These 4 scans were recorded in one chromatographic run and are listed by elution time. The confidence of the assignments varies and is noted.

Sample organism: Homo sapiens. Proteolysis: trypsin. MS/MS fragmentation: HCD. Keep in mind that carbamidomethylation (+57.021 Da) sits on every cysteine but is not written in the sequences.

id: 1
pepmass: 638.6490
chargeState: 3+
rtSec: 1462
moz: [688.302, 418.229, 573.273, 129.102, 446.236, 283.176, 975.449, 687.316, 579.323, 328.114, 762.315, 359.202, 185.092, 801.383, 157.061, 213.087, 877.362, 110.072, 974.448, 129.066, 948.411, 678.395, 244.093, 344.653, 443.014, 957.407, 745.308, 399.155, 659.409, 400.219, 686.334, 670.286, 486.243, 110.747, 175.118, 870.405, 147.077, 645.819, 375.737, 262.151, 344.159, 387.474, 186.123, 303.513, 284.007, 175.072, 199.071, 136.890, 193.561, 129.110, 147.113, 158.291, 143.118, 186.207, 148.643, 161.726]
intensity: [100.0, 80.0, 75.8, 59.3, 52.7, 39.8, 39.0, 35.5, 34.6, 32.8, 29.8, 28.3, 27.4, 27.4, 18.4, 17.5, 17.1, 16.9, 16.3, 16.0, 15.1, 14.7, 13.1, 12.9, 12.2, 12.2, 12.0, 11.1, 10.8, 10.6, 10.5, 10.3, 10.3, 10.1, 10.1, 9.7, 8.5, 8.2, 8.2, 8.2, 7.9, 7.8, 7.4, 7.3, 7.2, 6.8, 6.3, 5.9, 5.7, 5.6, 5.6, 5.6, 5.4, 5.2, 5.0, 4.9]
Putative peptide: SSSPGKPQAVSSLN[+0.9840]SSHSR - 0.90
Molecular formula: C77H128N26O31; Calculated monoisotopic mass: 1912.9239 Da; Error: +0.7 ppm; Matched intensity: 41%; Backbone bonds with an ion: 8 of 18; Source protein: AF4/FMR2 family member 4 (AFF4, Q9UHB7); Location: 178-196
Ions assigned: y6 at 688.302 | y5 at 573.273 | PGK internal at 283.176 | y9 at 975.449 | PGKPQA internal at 579.323 | y7 at 801.383 | b2-H2O at 157.061 | imm(H) at 110.072 | b3-H2O at 244.093 | y6++ at 344.653 | y6-H2O at 670.286 | y4 at 486.243 | y1 at 175.118 | b18++ at 870.405 | a2 at 147.077 | y2 at 262.151 | b2 at 175.072

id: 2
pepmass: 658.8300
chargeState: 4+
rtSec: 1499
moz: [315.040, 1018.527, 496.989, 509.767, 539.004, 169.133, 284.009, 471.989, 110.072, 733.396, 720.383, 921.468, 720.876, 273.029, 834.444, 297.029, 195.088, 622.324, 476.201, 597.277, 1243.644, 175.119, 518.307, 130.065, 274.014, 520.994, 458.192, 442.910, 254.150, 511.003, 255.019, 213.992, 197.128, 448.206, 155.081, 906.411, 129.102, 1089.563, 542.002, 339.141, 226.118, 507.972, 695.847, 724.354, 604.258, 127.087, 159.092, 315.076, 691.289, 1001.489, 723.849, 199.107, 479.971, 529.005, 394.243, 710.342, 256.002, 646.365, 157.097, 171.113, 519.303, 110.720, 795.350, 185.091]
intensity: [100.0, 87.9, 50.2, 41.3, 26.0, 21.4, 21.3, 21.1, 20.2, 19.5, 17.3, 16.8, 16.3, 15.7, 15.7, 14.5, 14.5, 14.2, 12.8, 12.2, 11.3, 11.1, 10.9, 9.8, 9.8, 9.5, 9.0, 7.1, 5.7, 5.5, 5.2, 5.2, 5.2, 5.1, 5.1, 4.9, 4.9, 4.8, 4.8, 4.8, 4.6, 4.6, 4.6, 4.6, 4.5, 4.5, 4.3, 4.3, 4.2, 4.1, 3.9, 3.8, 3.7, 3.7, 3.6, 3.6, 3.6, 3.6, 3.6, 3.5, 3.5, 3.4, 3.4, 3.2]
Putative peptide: HGGSHQSSKWTPVGPAPSTSQSQKR - 0.99
Molecular formula: C111H174N38O37; Calculated monoisotopic mass: 2631.2902 Da; Error: +0.3 ppm; Matched intensity: 54%; Backbone bonds with an ion: 17 of 24; Source protein: AF4/FMR2 family member 4 (AFF4, Q9UHB7); Location: 99-123
Ions assigned: y9 at 1018.527 | y9++ at 509.767 | PV-CO internal at 169.133 | imm(H) at 110.072 | y6 at 733.396 | y14++ at 720.383 | y8 at 921.468 | y7 at 834.444 | b2 at 195.088 | y12++ at 622.324 | b5 at 476.201 | b11++ at 597.277 | y12 at 1243.644 | y1 at 175.119 | y4 at 518.307 | b5-H2O at 458.192 | PVG internal at 254.150 | PV internal at 197.128 | a5 at 448.206 | GP internal at 155.081 | b9 at 906.411 | VG-CO internal at 129.102 | y10 at 1089.563 | b4 at 339.141 | GPA internal at 226.118 | b14++ isotope at 724.354 | b6 at 604.258 | GP-CO internal at 127.087 | imm(W) at 159.092 | b7 at 691.289 | b14++ at 723.849 | TP internal at 199.107 | y5 at 646.365 | VG internal at 157.097 | TP-CO internal at 171.113 | PS internal at 185.091

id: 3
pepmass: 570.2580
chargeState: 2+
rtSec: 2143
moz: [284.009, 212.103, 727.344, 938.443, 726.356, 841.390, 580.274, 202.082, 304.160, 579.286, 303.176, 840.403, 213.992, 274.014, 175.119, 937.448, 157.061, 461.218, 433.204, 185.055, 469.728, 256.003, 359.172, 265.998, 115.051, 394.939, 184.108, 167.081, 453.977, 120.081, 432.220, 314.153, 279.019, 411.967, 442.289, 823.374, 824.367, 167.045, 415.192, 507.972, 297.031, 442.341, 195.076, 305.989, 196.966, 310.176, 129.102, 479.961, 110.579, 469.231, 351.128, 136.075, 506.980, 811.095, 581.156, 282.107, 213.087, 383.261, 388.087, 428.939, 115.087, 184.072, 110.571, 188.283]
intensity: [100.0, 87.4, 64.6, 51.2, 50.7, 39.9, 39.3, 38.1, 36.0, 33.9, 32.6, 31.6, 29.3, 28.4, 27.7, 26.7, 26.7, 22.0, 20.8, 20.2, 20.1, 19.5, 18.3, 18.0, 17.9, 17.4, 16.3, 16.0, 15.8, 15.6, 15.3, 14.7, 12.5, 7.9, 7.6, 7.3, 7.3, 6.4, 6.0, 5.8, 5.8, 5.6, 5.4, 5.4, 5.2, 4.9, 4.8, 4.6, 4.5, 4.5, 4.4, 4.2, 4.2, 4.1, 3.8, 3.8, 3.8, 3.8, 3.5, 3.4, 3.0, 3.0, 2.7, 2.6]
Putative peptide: SNPNFFEQ[+0.9840]R - 0.55; else SNPN[+0.9840]FFEQR - 0.45
The fragments leave the site open.
Source protein: AF4/FMR2 family member 4 (AFF4, Q9UHB7); Location: 90-98
Ions assigned, assuming the first: y5 at 727.344 | y7 at 938.443 | y6 at 841.390 | y4 at 580.274 | b2 at 202.082 | y2 at 304.160 | y1 at 175.119 | y3 at 433.204 | b2-NH3 at 185.055 | y7++ at 469.728 | PNF internal at 359.172 | imm(F) at 120.081 | y6-H2O at 823.374 | y6-NH3 at 824.367 | y3-H2O at 415.192 | b3-NH3 at 282.107 | b2-H2O at 184.072

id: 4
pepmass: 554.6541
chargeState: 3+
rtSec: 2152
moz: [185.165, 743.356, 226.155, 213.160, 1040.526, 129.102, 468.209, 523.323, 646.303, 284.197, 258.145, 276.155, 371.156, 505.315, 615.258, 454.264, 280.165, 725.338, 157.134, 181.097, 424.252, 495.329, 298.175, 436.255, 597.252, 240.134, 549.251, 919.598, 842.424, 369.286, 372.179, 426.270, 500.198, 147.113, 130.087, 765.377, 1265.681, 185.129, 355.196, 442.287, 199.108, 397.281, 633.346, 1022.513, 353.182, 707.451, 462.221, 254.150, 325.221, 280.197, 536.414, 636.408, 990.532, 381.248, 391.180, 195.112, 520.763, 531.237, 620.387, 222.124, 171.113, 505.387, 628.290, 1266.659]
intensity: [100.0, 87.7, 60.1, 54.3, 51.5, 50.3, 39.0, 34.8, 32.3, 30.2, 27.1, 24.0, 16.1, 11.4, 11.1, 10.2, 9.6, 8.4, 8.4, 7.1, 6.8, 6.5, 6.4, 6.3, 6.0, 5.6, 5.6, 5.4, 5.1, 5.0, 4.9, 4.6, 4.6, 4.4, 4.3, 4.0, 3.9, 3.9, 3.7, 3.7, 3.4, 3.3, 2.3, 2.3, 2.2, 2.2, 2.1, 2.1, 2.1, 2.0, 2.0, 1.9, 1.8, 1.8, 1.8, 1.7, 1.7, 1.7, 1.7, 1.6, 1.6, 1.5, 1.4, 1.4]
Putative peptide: LVAIPKPTVPPSADEK - 0.99
Molecular formula: C76H128N18O23; Calculated monoisotopic mass: 1660.9400 Da; Error: +0.3 ppm; Matched intensity: 90%; Backbone bonds with an ion: 12 of 15; Source protein: AF4/FMR2 family member 4 (AFF4, Q9UHB7); Location: 74-89
Ions assigned: a2 at 185.165 | y7 at 743.356 | PK internal at 226.155 | b2 at 213.160 | y10 at 1040.526 | y1-H2O at 129.102 | PPSAD internal at 468.209 | PKPTV internal at 523.323 | y6 at 646.303 | b3 at 284.197 | y2-H2O at 258.145 | y2 at 276.155 | PSAD internal at 371.156 | PTV-H2O internal at 280.165 | y7-H2O at 725.338 | AI-CO internal at 157.134 | PT-H2O internal at 181.097 | PKPT internal at 424.252 | PTV internal at 298.175 | PPSADE internal at 597.252 | y5 at 549.251 | b9 at 919.598 | y8 at 842.424 | a4 at 369.286 | y7++ at 372.179 | KPTV internal at 426.270 | PSADE internal at 500.198 | y1 at 147.113 | y1-NH3 at 130.087 | y12 at 1265.681 | AI internal at 185.129 | PT internal at 199.108 | b4 at 397.281 | y12++ at 633.346 | y10-H2O at 1022.513 | PPSA internal at 353.182 | y4 at 462.221 | VAIP internal at 381.248 | y3 at 391.180 | PP internal at 195.112 | y10++ at 520.763 | y5-H2O at 531.237 | VA internal at 171.113 | y6-H2O at 628.290